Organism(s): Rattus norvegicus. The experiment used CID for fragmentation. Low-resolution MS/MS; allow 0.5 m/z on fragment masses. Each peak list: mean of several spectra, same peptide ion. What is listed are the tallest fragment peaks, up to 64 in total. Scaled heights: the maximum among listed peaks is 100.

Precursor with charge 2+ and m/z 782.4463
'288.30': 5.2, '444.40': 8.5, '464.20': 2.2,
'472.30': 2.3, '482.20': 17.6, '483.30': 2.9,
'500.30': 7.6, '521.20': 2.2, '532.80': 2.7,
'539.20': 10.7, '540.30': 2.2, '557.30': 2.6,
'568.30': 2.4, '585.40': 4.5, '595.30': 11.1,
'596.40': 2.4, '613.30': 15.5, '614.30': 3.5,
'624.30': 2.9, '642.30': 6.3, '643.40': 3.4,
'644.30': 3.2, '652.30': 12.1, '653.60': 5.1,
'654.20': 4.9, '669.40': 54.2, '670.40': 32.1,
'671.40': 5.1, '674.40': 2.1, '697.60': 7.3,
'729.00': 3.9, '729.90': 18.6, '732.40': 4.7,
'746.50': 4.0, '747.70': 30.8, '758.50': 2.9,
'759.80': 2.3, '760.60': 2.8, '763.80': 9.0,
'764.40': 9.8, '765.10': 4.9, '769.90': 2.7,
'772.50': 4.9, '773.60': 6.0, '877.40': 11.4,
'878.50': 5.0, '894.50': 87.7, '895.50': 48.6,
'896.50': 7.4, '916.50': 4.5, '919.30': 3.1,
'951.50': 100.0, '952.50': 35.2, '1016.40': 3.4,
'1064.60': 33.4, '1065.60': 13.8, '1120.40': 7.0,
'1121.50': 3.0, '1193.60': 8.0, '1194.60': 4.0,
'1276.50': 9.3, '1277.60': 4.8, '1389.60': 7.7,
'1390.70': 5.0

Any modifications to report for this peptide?
None.

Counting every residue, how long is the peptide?
Length: 15 residues.

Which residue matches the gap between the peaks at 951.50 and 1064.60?
For a gap of 113.10, the match is leucine or isoleucine (L/I), with residue mass 113.08.

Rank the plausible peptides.
GISLELGPQPQGVLR
ID confidence: almost certain
Runners-up: none

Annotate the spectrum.
* 288.30 = y2+
* 444.40 = y4+
* 669.40 = y6+
* 894.50 = y8+
* 951.50 = y9+
* 1064.60 = y10+
* 532.80 = y10++
* 1193.60 = y11+
* 500.30 = b5+
* 613.30 = b6+
* 1276.50 = b13+
* 482.20 = b5-H2O+
* 595.30 = b6-H2O+
* 652.30 = b7-H2O+
* 472.30 = a5+
* 585.40 = a6+
* 877.40 = b9-H2O+ or y8-NH3+
* 773.60 = precursor-H2O++
* 483.30 = b5-H2O+ M+1
* 596.40 = b6-H2O+ M+1
* 614.30 = b6+ M+1
* 952.50 = y9+ M+1
* 1065.60 = y10+ M+1
* 1194.60 = y11+ M+1
* 1277.60 = b13+ M+1

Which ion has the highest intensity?
Assignment for m/z 951.50: y9+, i.e. the last 9 residues (GPQPQGVLR), charge 1+.